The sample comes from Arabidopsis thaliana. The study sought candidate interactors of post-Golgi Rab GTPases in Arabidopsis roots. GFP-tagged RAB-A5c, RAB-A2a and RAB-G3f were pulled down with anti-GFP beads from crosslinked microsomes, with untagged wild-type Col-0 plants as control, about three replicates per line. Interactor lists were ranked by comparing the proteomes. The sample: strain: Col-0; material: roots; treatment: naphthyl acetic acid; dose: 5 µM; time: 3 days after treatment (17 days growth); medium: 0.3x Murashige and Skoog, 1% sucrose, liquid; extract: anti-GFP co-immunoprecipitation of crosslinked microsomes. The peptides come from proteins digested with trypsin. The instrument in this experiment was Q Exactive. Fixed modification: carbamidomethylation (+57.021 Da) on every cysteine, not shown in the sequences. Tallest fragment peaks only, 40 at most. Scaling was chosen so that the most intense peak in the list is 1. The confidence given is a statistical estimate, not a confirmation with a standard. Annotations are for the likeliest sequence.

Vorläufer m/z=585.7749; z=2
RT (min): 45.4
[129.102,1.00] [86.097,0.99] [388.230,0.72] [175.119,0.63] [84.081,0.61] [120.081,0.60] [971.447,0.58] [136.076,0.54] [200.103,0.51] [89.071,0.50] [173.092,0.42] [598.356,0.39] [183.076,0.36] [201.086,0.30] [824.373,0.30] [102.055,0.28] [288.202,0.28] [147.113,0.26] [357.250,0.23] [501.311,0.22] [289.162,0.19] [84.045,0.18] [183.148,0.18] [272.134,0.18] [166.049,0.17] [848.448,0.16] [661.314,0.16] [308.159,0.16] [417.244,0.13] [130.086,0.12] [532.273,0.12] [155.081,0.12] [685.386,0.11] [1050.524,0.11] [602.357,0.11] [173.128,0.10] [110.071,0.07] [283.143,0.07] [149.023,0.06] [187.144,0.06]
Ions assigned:
175.119  y1 +R
288.202  y2 +I
417.244  y3 +E
532.273  y4 +D
661.314  y5 +E
824.373  y6 +Y
971.447  y7 +F
200.103  b2 +AQ
183.076  b2-NH3
84.045  immonium E-H2O
86.097  immonium L/I
102.055  immonium E
120.081  immonium F
136.076  immonium Y
Call: AQFYEDEIR
Probability correct: 99%
Close rivals: none
Modifications: none; Share of listed intensity explained: 46%; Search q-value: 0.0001